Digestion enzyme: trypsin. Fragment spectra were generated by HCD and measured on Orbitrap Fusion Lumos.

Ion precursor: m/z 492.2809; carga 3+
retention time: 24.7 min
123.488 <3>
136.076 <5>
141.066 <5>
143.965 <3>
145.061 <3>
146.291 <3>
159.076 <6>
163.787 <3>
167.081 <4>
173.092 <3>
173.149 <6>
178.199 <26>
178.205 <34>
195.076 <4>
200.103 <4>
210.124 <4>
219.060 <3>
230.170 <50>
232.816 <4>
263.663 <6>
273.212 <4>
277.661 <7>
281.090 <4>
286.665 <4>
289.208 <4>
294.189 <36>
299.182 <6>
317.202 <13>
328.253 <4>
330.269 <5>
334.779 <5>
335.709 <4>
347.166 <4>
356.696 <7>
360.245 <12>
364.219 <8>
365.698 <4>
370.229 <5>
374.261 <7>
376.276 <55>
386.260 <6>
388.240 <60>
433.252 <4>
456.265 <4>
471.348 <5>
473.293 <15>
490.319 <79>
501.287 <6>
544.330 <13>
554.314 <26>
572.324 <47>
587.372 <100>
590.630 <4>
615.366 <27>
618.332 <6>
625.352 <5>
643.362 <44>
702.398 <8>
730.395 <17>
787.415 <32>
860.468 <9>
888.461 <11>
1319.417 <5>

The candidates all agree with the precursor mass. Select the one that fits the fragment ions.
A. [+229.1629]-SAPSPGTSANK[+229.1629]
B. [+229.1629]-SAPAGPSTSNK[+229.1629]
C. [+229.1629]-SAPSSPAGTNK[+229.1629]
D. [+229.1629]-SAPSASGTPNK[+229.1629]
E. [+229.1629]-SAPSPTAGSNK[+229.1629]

D fits best. b and y ions matched to peaks: 5 for A, 4 for B, 5 for C, 11 for D and 5 for E.

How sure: 99%
Explained peaks: int. SA-18 (141.07), int. SG (145.06), int. SA (159.08), whole tag (230.17), a(1) (289.21), y(3)^2+ (294.19), b(1) (317.20), y(4)-18^2+ (335.71), a(2) (360.25), y(5)-18^2+ (364.22), b(2)-18 (370.23), y(1) (376.28), b(2) (388.24), y(2)-17 (473.29), y(2) (490.32), a(4) (544.33), b(4)-18 (554.31), b(4) (572.32), y(3) (587.37), a(5) (615.37), b(5)-18 (625.35), b(5) (643.36), a(6) (702.40), b(6) (730.40), b(7) (787.42), a(8) (860.47), b(8) (888.46)